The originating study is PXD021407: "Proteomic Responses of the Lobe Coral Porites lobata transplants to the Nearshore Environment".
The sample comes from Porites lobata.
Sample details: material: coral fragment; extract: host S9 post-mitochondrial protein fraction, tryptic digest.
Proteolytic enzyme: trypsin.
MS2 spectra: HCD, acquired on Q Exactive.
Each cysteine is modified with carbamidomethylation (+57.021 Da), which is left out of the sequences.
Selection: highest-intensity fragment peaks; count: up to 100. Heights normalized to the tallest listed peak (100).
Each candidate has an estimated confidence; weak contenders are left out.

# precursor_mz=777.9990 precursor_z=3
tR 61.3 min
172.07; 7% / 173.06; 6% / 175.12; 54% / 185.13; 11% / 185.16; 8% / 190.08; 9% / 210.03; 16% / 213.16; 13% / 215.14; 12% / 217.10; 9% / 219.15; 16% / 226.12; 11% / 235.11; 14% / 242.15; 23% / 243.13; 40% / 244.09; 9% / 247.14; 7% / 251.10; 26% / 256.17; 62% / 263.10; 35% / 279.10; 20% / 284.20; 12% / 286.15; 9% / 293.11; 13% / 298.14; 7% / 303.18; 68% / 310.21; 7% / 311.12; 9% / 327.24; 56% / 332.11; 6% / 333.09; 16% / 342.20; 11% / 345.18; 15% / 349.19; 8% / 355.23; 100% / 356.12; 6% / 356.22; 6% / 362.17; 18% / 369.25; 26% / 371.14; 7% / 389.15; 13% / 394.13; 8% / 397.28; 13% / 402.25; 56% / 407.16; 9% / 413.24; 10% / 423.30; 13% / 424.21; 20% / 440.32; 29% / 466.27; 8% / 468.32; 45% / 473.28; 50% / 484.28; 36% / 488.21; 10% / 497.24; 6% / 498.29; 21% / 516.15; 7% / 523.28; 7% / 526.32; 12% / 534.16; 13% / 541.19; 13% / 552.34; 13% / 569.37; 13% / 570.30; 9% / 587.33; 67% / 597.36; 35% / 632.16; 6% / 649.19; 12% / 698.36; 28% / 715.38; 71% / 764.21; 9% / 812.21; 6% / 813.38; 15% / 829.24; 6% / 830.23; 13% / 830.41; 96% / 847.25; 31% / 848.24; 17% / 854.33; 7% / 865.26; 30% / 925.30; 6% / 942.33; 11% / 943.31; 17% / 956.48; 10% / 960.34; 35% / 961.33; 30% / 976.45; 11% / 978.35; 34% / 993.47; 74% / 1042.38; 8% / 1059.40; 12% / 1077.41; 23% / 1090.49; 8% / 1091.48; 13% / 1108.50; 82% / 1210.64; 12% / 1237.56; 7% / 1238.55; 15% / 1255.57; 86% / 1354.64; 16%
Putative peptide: DGCNSDDTLVFDYDQNAVQR, very high, 99%
Mods: only the fixed ones | Bond coverage: 17 of 19 | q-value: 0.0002 | Protein match: ZP domain-containing protein (PLOB_00047135, A0ABN8PSH2) | Observed mass: 2330.975 Da | Order not shown by the fragments: D1-G2, N4-S5
Assignments: 175.12 [y1]; 303.18 [y2]; 402.25 [y3]; 473.28 [y4]; 587.33 [y5]; 715.38 [y6]; 830.41 [y7]; 993.47 [y8]; 497.24 [y8^2+]; 1108.50 [y9]; 1255.57 [y10]; 1354.64 [y11]; 173.06 [b2]; 333.09 [b3]; 534.16 [b5]; 649.19 [b6]; 764.21 [b7]; 865.26 [b8]; 978.35 [b9]; 1077.41 [b10]; 286.15 [y2-NH3]; 570.30 [y5-NH3]; 698.36 [y6-NH3]; 813.38 [y7-NH3]; 976.45 [y8-NH3]; 1090.49 [y9-H2O]; 1091.48 [y9-NH3]; 1237.56 [y10-H2O]; 1238.55 [y10-NH3]; 516.15 [b5-H2O]; 632.16 [b6-NH3]; 847.25 [b8-H2O]; 848.24 [b8-NH3]; 960.34 [b9-H2O]; 961.33 [b9-NH3]; 1059.40 [b10-H2O]; 185.16 [internal-LV-CO]; 213.16 [internal-LV]; 215.14 [internal-TL]; 219.15 [internal-VF-CO]; 235.11 [internal-FD-CO]; 244.09 [internal-DQ]; 247.14 [internal-VF]; 251.10 [internal-DY-CO]; 263.10 [internal-FD]; 279.10 [internal-DY]; 332.11 [internal-DDT]; 362.17 [internal-VFD]; 394.13 [internal-DYD]; 407.16 [internal-YDQ]; 541.19 [internal-FDYD]